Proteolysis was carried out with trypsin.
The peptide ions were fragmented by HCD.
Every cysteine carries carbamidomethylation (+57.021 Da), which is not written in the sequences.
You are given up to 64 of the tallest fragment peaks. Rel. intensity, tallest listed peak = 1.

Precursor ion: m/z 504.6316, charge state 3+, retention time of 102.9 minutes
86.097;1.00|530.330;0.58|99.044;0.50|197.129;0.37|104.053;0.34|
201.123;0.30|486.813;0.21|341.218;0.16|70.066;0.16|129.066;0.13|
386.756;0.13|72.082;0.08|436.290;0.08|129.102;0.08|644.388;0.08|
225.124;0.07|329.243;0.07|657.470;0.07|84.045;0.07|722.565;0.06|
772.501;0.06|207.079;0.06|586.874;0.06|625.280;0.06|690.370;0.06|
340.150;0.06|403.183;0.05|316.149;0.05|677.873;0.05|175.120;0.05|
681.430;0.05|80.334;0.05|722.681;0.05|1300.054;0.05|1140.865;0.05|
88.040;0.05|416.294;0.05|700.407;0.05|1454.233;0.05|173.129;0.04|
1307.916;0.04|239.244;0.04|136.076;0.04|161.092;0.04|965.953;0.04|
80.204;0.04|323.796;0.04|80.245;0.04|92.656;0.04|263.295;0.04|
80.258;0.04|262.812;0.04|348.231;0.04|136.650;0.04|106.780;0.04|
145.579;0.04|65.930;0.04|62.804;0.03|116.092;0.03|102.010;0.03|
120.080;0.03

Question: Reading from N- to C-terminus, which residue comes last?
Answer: Arginine (R)

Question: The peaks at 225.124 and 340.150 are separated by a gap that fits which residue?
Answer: For a gap of 115.026, the match is aspartate (D), with residue mass 115.027.

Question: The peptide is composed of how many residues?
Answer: Its length is 13 residues.

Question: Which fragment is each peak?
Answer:
- y1+ +R, 175.12
- y3+ +KL, 416.29
- y5+ +LK, 657.47
- y5++, 329.24
- y6+ +D, 772.50
- y6++, 386.76
- y7++ +V, 436.29
- y8++ +T, 486.81
- y9++ +S, 530.33
- y10++ +L, 586.87
- y11++ +D, 644.39
- b2+ +[-17.0265]-QI, 225.12
- b3+ +D, 340.15
- a1+, 84.05
- a2+, 197.13
- internal LS-CO, 173.13
- internal LS, 201.12
- internal DLS, 316.15
- internal STVD, 403.18
- V immonium, 72.08
- L/I immonium, 86.10
- D immonium, 88.04

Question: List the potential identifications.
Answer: [-17.0265]-QIDLSTVDLKKLR
ID confidence: 0.99

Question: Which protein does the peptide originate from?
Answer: Mesencephalic astrocyte-derived neurotrophic factor (MANF, P55145), residues 124 to 136.

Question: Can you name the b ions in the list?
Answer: b2 and b3.